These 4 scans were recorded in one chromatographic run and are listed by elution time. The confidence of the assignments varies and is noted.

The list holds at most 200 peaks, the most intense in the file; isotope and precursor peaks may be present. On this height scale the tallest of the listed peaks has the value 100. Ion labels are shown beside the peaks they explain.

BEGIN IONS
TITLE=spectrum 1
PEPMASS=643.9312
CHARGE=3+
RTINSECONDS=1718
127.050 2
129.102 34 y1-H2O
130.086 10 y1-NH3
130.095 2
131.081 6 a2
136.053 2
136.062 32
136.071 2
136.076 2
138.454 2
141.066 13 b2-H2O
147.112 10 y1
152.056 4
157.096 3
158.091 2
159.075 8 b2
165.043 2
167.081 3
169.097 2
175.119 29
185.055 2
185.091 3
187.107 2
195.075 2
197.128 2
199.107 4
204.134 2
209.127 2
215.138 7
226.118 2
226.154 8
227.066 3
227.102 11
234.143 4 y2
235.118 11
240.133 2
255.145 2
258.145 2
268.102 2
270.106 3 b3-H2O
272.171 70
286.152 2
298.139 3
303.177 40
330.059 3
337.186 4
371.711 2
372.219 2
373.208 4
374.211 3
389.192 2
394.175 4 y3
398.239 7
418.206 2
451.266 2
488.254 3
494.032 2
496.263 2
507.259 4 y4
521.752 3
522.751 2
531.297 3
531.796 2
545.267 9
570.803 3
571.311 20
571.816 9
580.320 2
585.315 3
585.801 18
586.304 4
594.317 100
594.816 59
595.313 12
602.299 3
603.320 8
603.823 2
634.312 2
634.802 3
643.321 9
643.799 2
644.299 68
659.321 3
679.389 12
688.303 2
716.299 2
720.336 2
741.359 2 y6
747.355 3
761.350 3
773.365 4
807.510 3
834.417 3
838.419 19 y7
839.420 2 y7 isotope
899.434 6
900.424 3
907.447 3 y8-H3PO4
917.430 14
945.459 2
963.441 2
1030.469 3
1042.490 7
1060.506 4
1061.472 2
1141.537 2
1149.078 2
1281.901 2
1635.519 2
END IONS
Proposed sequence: GTEDGSGSPHS[Phospho]PPHLC[Carbamidomethyl]SK
Chance of being right: 65%
Other candidates: GTEDGSGS[Phospho]PHSPPHLC[Carbamidomethyl]SK, 20%
The doubt is over which residue is modified.

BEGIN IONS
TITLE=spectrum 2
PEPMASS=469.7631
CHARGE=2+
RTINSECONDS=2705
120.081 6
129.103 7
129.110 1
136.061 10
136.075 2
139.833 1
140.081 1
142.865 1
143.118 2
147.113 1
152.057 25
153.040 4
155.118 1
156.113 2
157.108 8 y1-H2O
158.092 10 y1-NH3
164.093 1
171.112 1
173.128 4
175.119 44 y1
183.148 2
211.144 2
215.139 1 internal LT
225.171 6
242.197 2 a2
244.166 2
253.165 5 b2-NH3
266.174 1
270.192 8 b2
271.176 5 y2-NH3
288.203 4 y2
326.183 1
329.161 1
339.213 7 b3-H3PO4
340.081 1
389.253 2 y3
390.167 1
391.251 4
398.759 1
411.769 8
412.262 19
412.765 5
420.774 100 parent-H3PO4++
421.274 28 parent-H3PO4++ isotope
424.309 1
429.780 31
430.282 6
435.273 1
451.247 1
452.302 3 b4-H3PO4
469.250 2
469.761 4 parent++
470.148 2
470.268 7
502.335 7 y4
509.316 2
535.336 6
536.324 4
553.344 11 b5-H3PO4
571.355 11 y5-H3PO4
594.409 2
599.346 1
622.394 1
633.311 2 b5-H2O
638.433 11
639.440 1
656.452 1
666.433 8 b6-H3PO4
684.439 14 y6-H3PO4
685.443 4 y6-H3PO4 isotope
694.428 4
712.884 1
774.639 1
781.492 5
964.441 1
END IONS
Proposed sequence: RLS[Phospho]LTLR
Chance of being right: 98%

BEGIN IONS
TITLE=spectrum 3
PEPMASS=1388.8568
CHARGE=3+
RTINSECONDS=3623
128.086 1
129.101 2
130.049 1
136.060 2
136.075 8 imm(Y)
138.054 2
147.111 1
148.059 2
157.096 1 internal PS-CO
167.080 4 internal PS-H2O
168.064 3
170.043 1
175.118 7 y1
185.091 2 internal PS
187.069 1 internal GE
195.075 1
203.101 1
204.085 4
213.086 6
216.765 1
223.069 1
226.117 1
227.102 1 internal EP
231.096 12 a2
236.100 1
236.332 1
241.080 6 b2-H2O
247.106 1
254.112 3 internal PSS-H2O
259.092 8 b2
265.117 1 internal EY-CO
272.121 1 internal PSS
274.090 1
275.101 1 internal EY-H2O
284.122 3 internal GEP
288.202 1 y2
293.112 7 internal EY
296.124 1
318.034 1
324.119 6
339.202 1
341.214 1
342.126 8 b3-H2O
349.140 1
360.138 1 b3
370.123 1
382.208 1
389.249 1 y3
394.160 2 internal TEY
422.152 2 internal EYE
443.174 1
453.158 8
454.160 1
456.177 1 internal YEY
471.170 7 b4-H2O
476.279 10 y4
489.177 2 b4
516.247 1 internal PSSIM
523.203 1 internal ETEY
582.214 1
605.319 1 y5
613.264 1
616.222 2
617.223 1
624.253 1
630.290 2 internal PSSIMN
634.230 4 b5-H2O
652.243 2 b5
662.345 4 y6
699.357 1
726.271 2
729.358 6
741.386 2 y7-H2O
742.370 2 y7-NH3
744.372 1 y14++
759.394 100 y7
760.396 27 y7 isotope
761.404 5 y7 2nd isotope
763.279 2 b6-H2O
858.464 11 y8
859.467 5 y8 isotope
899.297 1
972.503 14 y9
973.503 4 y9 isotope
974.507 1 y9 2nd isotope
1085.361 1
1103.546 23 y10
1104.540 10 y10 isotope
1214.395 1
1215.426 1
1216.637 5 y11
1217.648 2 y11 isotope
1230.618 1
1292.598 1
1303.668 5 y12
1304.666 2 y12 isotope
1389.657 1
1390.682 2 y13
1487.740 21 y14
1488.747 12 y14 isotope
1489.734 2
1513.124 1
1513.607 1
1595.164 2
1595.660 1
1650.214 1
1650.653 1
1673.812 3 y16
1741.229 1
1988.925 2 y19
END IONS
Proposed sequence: EETEYEYS[Phospho]GSEEEDDS[Phospho]HGEEGEPSSIMNVPGESTLR
Chance of being right: 30%
Other candidates: EETEYEYS[Phospho]GS[Phospho]EEEDDSHGEEGEPSSIMNVPGESTLR, 25%; EETEYEYSGS[Phospho]EEEDDS[Phospho]HGEEGEPSSIMNVPGESTLR, 20%; EETEYEY[Phospho]S[Phospho]GSEEEDDSHGEEGEPSSIMNVPGESTLR, 10%
The doubt is over which residue is modified.

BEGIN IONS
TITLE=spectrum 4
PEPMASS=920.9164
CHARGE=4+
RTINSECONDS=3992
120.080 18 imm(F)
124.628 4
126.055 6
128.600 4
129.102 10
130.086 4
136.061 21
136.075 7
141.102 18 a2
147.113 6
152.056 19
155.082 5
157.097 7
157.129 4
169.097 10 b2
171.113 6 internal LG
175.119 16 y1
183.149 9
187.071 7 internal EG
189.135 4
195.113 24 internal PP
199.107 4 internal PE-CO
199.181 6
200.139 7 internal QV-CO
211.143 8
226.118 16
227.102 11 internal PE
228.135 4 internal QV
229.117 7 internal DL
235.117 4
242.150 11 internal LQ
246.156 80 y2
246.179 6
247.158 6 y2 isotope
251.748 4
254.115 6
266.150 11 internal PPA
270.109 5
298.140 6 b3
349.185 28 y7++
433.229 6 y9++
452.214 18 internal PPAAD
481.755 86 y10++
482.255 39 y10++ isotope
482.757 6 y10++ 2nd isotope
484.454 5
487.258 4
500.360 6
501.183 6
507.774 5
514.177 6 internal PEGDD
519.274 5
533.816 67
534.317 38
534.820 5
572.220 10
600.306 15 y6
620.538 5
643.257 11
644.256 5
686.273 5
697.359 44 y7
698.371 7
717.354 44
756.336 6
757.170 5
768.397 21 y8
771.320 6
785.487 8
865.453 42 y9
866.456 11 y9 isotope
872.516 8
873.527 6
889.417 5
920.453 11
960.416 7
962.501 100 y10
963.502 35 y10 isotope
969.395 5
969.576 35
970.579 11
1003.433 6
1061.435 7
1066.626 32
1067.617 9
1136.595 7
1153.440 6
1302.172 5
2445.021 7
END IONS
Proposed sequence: APEGDDFLS[Phospho]LHADSDGEGALQVDLGEPPAPPAADAR
Chance of being right: 55%
Other candidates: APEGDDFLSLHADS[Phospho]DGEGALQVDLGEPPAPPAADAR, 35%
The doubt is over which residue is modified.

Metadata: Derived from Mus musculus. Sample conditions: extract: phosphopeptides (titanium dioxide enrichment). The digestion used trypsin. Recorded on Q Exactive.